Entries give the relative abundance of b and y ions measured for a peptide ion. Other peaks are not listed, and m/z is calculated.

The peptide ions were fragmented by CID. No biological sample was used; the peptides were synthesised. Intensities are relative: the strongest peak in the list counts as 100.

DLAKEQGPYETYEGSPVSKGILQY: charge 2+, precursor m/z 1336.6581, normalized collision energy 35
(423.22 3) [y3]
(428.25 5) [b4]
(557.29 25) [b5]
(593.33 5) [y5]
(685.35 30) [b6]
(698.33 3) [b12^2]
(720.87 3) [y13^2]
(721.42 29) [y6]
(742.37 13) [b7]
(791.36 8) [b14^2]
(808.46 56) [y7]
(839.43 16) [b8]
(907.52 3) [y8]
(917.45 2) [y16^2]
(932.93 8) [b17^2]
(976.45 16) [b18^2]
(994.49 3) [y18^2]
(1002.49 17) [b9]
(1004.58 100) [y9]
(1040.50 5) [b19^2]
(1058.52 3) [y19^2]
(1069.01 17) [b20^2]
(1091.61 21) [y10]
(1123.04 6) [y20^2]
(1125.55 49) [b21^2]
(1131.53 52) [b10]
(1148.63 87) [y11]
(1182.09 43) [b22^2]
(1187.08 62) [y21^2]
(1222.60 49) [y22^2]
(1232.58 27) [b11]
(1246.12 86) [b23^2]
(1277.67 32) [y12]
(1279.14 76) [y23^2]
(1395.64 27) [b12]
(1440.74 40) [y13]
(1524.69 60) [b13]
(1541.78 54) [y14]
(1581.71 13) [b14]
(1668.74 54) [b15]
(1670.83 32) [y15]
(1833.89 3) [y16]
(1864.86 40) [b17]
(1930.94 30) [y17]
(1951.89 13) [b18]
(1987.96 51) [y18]

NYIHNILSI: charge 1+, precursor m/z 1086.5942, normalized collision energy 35
(391.20 3) [b3]
(528.26 18) [b4]
(642.30 36) [b5]
(696.40 29) [y6]
(755.38 95) [b6]
(809.49 7) [y7]
(868.47 100) [b7]
(955.50 50) [b8]
(972.55 1) [y8]

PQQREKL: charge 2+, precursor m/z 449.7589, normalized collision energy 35
(226.12 16) [b2]
(260.20 5) [y2]
(320.16 2) [b5^2]
(354.18 2) [b3]
(384.21 100) [b6^2]
(389.24 1) [y3]
(401.23 7) [y6^2]
(510.28 3) [b4]
(545.34 5) [y4]
(639.32 11) [b5]
(673.40 27) [y5]
(767.42 2) [b6]
(801.46 7) [y6]

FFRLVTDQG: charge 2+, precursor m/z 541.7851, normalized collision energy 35
(204.10 13) [y2]
(295.14 5) [b2]
(319.12 8) [y3]
(382.73 3) [b6^2]
(420.17 39) [y4]
(440.24 28) [b7^2]
(451.25 16) [b3]
(504.27 66) [b8^2]
(519.24 15) [y5]
(564.33 7) [b4]
(632.33 10) [y6]
(663.40 100) [b5]
(764.45 28) [b6]
(788.43 12) [y7]
(879.47 29) [b7]

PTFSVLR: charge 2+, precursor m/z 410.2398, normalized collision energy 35
(175.12 5) [y1]
(199.11 29) [b2]
(237.66 1) [y4^2]
(288.20 7) [y2]
(311.19 5) [y5^2]
(346.18 6) [b3]
(361.71 4) [y6^2]
(387.27 21) [y3]
(433.21 2) [b4]
(474.30 29) [y4]
(532.28 3) [b5]
(621.37 100) [y5]
(645.36 3) [b6]
(722.42 28) [y6]